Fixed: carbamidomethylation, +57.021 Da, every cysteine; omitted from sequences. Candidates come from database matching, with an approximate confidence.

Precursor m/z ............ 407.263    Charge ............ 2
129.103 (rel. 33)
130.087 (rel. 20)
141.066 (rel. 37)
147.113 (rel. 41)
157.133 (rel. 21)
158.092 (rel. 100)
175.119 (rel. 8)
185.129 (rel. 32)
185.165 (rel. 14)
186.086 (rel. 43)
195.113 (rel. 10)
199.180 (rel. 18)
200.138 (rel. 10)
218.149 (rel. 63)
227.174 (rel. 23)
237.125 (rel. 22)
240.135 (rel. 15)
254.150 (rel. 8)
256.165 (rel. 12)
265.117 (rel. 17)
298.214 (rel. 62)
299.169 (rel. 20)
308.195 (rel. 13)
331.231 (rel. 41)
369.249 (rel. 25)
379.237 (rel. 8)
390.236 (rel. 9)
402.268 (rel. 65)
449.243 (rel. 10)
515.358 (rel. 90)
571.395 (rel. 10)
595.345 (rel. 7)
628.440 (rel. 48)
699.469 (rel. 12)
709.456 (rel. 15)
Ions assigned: y1-H2O at 129.103; y1-NH3 at 130.087; y1 at 147.113; internal AL-CO at 157.133; a2 at 158.092; internal AL at 185.129; b2 at 186.086; internal LL-CO at 199.180; y2-H2O at 200.138; y2 at 218.149; internal LL at 227.174; internal ALA at 256.165; b3 at 299.169; y3 at 331.231; internal ALLA at 369.249; y4 at 402.268; y5 at 515.358; y6 at 628.440; y7 at 699.469
Best match: NALLALAK, probability 99%
Intensity explained: 73% | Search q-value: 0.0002 | From protein: Annexin A1 (Anxa1, P07150) | Location: 178-185 | Taxon: Rattus norvegicus | Measured neutral mass: 812.511 Da

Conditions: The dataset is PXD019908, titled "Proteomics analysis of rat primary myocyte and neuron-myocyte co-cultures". Sample from Rattus norvegicus. The sample was digested using trypsin. Measurements were performed with Q Exactive as the instrument.